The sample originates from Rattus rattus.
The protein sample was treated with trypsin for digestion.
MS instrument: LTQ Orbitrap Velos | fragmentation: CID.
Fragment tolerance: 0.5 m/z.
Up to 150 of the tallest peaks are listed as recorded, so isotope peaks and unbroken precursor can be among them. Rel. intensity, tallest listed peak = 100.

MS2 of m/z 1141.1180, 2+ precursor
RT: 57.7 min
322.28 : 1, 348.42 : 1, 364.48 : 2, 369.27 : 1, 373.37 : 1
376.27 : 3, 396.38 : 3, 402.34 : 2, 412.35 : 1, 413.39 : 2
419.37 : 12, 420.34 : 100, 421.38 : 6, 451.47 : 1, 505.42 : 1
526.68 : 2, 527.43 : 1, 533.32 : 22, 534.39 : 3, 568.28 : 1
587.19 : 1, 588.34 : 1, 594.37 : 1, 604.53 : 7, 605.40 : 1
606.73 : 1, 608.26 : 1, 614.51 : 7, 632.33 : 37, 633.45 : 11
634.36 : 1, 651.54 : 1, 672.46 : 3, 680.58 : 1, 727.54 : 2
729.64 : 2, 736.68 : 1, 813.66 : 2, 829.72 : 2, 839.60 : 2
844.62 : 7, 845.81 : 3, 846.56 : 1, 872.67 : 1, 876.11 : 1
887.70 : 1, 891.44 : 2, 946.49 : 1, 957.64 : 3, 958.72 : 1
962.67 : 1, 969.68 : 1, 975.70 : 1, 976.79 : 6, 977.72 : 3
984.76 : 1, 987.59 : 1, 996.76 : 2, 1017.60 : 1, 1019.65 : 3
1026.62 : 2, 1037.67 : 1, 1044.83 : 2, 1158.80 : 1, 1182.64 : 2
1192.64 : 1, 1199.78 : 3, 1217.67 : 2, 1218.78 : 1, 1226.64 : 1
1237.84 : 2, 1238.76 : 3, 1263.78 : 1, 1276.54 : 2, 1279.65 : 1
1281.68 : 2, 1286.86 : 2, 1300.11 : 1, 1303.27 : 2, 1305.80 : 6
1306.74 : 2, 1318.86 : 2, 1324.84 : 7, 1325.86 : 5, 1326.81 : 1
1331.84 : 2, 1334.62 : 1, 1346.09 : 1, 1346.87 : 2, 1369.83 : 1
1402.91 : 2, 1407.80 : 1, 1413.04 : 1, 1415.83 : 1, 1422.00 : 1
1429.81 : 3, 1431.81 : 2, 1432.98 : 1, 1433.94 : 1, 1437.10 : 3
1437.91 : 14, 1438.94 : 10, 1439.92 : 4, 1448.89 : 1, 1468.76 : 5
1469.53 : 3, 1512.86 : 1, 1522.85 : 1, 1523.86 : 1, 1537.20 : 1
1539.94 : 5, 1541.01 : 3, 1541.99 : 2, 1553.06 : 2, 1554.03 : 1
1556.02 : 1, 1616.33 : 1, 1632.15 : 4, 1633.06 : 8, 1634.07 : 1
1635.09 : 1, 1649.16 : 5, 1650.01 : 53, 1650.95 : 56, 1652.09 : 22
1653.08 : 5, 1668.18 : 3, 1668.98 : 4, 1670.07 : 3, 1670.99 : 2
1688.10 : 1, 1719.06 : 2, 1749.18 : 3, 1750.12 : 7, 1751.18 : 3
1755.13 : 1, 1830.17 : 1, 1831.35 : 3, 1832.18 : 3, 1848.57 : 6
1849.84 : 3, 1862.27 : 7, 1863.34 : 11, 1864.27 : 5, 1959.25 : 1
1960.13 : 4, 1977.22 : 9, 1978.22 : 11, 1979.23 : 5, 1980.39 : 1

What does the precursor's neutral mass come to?
It is 2280.221 Da, since (m/z − 1.00728) × 2 gives that value.

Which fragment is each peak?
| m/z | ion |
|---|---|
| 813.66 | y4 |
| 976.79 | y5 +Y |
| 1237.84 | y7 +NF |
| 1324.84 | y8 +S |
| 1437.91 | y9 +L |
| 1650.01 | y11 +PD |
| 1749.18 | y12 +V |
| 1862.27 | y13 +L |
| 420.34 | b1 +(itraq8)-D |
| 533.32 | b2 +L |
| 632.33 | b3 +V |
| 844.62 | b5 +PD |
| 957.64 | b6 +L |
| 1044.83 | b7 +S |
| 1305.80 | b9 +NF |
| 1468.76 | b10 +Y |
| 1539.94 | b11 +A |
| 1026.62 | b7-H2O |
| 604.53 | a3 |
| 421.38 | b1 iso1 |
| 534.39 | b2 iso1 |
| 633.45 | b3 iso1 |
| 845.81 | b5 iso1 |
| 977.72 | y5 iso1 |
| 1325.86 | y8 iso1 |
| 1438.94 | y9 iso1 |
| 1541.01 | b11 iso1 |
| 1650.95 | y11 iso1 |

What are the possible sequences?
(itraq8)-DLVPDLSNFYAQYK(itraq8) 0.99

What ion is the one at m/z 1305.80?
m/z 1305.80 represents b9, namely the first 9 residues (DLVPDLSNF), charge 1+.

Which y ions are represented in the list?
y4, y5, y7, y8, y9, y11, y12 and y13.